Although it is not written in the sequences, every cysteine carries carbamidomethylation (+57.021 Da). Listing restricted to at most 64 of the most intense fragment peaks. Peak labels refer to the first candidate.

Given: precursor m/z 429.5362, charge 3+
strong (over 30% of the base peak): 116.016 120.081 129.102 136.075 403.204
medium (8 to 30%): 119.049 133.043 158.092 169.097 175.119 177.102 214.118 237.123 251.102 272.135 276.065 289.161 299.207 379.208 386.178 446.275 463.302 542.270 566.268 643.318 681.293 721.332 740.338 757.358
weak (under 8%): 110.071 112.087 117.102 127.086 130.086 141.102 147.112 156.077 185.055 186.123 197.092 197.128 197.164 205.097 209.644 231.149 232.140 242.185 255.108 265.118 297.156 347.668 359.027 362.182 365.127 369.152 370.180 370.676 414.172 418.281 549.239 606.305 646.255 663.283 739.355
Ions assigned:
m/z 175.119: y1 +R
m/z 289.161: y2 +N
m/z 403.204: y3 +N
m/z 566.268: y4 +Y
m/z 681.293: y5 +D
m/z 242.185: b2 +KL
m/z 299.207: b3 +G
m/z 446.275: b4 +F
m/z 606.305: b5 +C
m/z 721.332: b6 +D
m/z 158.092: y1-17
m/z 272.135: y2-17
m/z 386.178: y3-17
m/z 549.239: y4-17
m/z 663.283: y5-18
m/z 141.102: b3-18(2+)
m/z 418.281: a4
m/z 177.102: internal GF-28
m/z 205.097: internal GF
m/z 276.065: internal CD
m/z 365.127: internal GFC
m/z 112.087: immonium R-17
m/z 120.081: immonium F
m/z 133.043: immonium C(cam)
m/z 136.075: immonium Y
Interpretation: KLGFCDYNNR
How sure: 0.99
Modified residues: only the fixed ones
Monoisotopic mass: 1285.5874 Da
Error: -0.5 ppm
Intensity explained: 58%
Bonds covered: 8 of 9
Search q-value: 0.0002
Neutral mass: 1285.587 Da
Residues the ladder does not order: K1-L2

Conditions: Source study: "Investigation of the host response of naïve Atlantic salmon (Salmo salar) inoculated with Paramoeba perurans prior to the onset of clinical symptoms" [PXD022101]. organism=Salmo salar. Conditions of this sample: material: blood serum. The digesting enzyme was trypsin. Recorded with HCD fragmentation (instrument: Q Exactive).